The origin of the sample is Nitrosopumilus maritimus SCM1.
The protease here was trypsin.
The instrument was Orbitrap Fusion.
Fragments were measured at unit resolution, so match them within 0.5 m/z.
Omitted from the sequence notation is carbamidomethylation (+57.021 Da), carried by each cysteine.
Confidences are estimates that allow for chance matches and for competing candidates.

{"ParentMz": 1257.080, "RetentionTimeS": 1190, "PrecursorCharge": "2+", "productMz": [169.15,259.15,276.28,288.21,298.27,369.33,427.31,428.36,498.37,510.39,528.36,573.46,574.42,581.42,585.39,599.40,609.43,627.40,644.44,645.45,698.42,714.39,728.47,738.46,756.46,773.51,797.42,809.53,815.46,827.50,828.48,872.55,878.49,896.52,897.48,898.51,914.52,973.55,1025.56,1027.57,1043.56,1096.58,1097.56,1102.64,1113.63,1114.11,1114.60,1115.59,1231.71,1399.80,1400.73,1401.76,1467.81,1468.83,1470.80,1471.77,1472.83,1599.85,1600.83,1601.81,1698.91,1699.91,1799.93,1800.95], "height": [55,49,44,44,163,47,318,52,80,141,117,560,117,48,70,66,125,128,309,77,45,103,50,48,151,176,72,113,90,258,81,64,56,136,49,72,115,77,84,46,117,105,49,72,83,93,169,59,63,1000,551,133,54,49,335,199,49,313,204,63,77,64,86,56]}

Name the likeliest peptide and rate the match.
SEAPAEETVEAPAEETVEAPAEEK [99%]

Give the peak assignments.
276.28 is y2, 573.46 is y5, 644.44 is y6, 773.51 is y7, 872.55 is y8, 973.55 is y9, 1102.64 is y10, 1231.71 is y11, 1399.80 is y13, 1470.80 is y14, 1599.85 is y15, 1698.91 is y16, 1799.93 is y17, 1113.63 is y21++, 288.21 is b3, 585.39 is b6, 714.39 is b7, 815.46 is b8, 914.52 is b9, 1043.56 is b10, 1114.60 is b11, 259.15 is y2-NH3, 627.40 is y6-NH3, 756.46 is y7-NH3, 797.42 is b8-H2O, 896.52 is b9-H2O, 1025.56 is b10-H2O, 1096.58 is b11-H2O, 574.42 is y5 iso1, 645.45 is y6 iso1, 1115.59 is b11 iso1, 1400.73 is y13 iso1, 1471.77 is y14 iso1, 1600.83 is y15 iso1, 1699.91 is y16 iso1, 1800.95 is y17 iso1